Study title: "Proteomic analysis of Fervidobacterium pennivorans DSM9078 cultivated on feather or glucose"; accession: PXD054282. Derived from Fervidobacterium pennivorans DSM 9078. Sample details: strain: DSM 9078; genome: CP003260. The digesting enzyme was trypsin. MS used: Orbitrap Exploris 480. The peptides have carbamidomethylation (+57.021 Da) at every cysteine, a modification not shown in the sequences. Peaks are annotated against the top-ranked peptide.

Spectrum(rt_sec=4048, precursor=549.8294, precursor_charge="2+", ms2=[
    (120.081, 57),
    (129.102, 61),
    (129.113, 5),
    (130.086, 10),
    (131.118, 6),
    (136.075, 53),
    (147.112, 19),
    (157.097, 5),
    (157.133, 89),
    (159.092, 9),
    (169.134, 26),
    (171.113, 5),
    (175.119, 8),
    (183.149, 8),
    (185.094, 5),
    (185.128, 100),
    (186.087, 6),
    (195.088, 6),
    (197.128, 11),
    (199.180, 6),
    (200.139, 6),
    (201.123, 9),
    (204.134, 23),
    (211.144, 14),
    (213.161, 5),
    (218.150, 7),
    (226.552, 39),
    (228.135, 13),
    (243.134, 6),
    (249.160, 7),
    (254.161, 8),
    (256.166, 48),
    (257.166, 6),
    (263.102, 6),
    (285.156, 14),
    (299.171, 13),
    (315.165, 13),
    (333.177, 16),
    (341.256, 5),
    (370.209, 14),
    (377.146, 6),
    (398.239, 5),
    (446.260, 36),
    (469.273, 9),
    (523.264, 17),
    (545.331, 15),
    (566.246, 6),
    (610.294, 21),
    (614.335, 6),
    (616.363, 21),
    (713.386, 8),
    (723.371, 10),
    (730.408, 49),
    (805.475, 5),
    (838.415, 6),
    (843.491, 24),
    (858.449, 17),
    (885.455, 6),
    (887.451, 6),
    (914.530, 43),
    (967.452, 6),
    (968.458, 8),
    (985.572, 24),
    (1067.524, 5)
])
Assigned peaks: 147.112 -> y1+ +K | 204.134 -> y2+ +G | 333.177 -> y3+ +E | 446.260 -> y4+ +L | 545.331 -> y5+ +V | 616.363 -> y6+ +A | 730.408 -> y7+ +N | 843.491 -> y8+ +L | 914.530 -> y9+ +A | 985.572 -> y10+ +A | 185.128 -> b2+ +LA | 256.166 -> b3+ +A | 129.102 -> y1-H2O+ | 130.086 -> y1-NH3+ | 315.165 -> y3-H2O+ | 713.386 -> y7-NH3+ | 157.133 -> a2+ | 171.113 -> AV internal | 186.087 -> NA internal | 200.139 -> LN-CO internal | 213.161 -> VL internal | 228.135 -> LN internal | 243.134 -> LE internal | 285.156 -> NAV internal | 299.171 -> ALN internal | 370.209 -> AALN internal | 398.239 -> LNAV internal
Assignment: LAALNAVLEGK
Posterior probability: 0.99
Molecular formula: C49H87N13O15 | Mass error: -0.2 ppm | Matched intensity: 61% | Bond coverage: 10 of 10 | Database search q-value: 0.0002 | Source protein: Amidophosphoribosyltransferase (purF, H9UES0) | Position in protein: 320-330 | Taxon: Fervidobacterium pennivorans | Observed mass: 1097.644 Da | Order not shown by the fragments: none